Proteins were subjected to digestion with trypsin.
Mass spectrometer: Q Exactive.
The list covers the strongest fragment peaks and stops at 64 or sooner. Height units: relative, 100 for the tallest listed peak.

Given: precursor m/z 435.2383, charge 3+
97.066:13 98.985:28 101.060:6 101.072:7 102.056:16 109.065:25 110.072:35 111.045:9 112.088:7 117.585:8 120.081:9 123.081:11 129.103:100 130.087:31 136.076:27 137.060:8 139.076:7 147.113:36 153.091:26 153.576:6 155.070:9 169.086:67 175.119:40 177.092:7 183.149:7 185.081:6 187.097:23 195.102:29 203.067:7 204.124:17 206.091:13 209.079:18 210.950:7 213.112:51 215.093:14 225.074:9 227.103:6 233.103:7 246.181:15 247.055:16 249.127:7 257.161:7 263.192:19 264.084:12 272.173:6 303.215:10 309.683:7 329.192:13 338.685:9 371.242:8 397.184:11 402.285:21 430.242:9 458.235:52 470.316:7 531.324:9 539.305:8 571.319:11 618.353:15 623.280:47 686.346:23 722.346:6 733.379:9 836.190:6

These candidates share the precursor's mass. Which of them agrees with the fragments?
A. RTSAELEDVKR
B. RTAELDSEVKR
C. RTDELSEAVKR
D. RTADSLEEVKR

Answer: B (RTAELDSEVKR). Count of matched b and y ions: 3 for A, 11 for B, 4 for C and 5 for D.

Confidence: 99%
Assigned peaks: immonium E = 102.06 | immonium R-NH3 = 112.09 | y1 = 175.12 | y4-H2O²⁺ = 257.16 | y2 = 303.22 | y5²⁺ = 309.68 | b3 = 329.19 | y3 = 402.29 | a4 = 430.24 | b4 = 458.24 | y4 = 531.32 | b5 = 571.32 | y5 = 618.35 | b6 = 686.35 | y6 = 733.38